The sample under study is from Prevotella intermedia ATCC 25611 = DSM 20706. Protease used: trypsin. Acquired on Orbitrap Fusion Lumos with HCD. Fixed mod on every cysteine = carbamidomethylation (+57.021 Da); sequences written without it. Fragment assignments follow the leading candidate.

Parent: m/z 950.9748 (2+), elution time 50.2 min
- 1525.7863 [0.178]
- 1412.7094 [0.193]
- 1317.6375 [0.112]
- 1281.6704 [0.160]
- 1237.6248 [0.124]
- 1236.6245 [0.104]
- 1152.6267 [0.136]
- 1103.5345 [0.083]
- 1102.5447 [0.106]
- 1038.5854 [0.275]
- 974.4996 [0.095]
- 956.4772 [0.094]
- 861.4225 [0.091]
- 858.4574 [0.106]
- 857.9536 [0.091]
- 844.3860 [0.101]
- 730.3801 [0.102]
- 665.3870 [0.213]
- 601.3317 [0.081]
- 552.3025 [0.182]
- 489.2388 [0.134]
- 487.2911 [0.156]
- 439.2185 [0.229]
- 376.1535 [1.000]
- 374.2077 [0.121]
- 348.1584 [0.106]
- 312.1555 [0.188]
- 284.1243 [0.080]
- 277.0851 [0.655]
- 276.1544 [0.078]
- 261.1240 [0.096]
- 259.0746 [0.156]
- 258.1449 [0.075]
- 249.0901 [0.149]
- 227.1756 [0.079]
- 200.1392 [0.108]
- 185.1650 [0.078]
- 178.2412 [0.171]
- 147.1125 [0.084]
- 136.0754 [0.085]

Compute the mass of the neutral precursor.
A neutral mass of 1899.935 Da follows from (m/z − 1.00728) × 2.

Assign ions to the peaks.
y(1) at 147.1125 | y(2) at 276.1544 | y(3) at 439.2185 | y(4) at 552.3025 | y(5) at 665.3870 | y(8) at 1038.5854 | y(9) at 1152.6267 | y(10) at 1281.6704 | y(11) at 1412.7094 | y(12) at 1525.7863 | b(2) at 277.0851 | b(3) at 376.1535 | b(4) at 489.2388 | y(2)-H2O at 258.1449 | b(2)-H2O at 259.0746 | b(3)-CH4SO at 312.1555 | a(2) at 249.0901 | a(3) at 348.1584 | internal-IL at 227.1756 | internal-PY at 261.1240 | internal-PYI at 374.2077 | internal-PYIL at 487.2911 | Imm-Y at 136.0754

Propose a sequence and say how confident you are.
M[+15.9949]EVLMENPYILIYEK
Match probability: 0.99

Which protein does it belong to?
Chaperonin GroEL (groL, A0A246EU22), residues 211 to 225 (not unique: other genes encoding it, 3).

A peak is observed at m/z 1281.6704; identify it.
The signal at m/z 1281.6704 is annotated y(10): the last 10 residues (ENPYILIYEK), charge 1+.

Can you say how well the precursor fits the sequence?
Calculated m/z: 950.9754; error: -0.6 ppm.